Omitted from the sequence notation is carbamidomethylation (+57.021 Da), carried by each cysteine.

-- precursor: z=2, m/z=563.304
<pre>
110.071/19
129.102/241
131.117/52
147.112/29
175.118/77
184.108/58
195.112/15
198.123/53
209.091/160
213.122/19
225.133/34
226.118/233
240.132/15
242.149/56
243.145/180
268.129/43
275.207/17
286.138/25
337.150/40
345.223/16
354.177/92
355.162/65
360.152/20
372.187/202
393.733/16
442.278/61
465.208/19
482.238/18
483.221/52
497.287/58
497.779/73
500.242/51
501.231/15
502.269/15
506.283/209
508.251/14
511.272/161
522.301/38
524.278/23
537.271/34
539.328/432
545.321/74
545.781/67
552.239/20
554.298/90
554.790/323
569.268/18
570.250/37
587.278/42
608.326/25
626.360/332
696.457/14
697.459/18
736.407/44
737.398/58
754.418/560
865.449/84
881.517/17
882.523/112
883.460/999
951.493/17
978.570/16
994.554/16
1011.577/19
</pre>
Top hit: NKEQSPPGLR
Confidence: confident, 99%
Modifications: none; Theoretical neutral mass: 1124.5938 Da; Matched intensity: 72%; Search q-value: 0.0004; Measured neutral mass: 1124.593 Da
Explained peaks: 175.118 (y1+), 345.223 (y3+), 442.278 (y4+), 539.328 (y5+), 626.360 (y6+), 754.418 (y7+), 883.460 (y8+), 506.283 (y9++), 243.145 (b2+), 372.187 (b3+), 500.242 (b4+), 587.278 (b5+), 951.493 (b9+), 522.301 (y5-NH3+), 736.407 (y7-H2O+), 737.398 (y7-NH3+), 865.449 (y8-H2O+), 225.133 (b2-H2O+), 226.118 (b2-NH3+), 354.177 (b3-H2O+), 355.162 (b3-NH3+), 482.238 (b4-H2O+), 483.221 (b4-NH3+), 569.268 (b5-H2O+), 570.250 (b5-NH3+), 554.298 (parent-H2O++), 554.790 (parent-NH3++), 195.112 (int PP)

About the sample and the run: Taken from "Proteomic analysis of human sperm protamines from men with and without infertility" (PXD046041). The origin of the sample is Homo sapiens. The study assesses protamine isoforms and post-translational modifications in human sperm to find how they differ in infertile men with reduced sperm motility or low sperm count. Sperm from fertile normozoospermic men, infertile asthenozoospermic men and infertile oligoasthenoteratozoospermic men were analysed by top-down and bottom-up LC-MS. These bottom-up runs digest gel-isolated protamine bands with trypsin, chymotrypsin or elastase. The sample: material: sperm; extract: acid-extracted protamines, gel bands of protamine 1 and 2. The peptides come from proteins digested with trypsin. Instrument for these spectra: Orbitrap Fusion Lumos.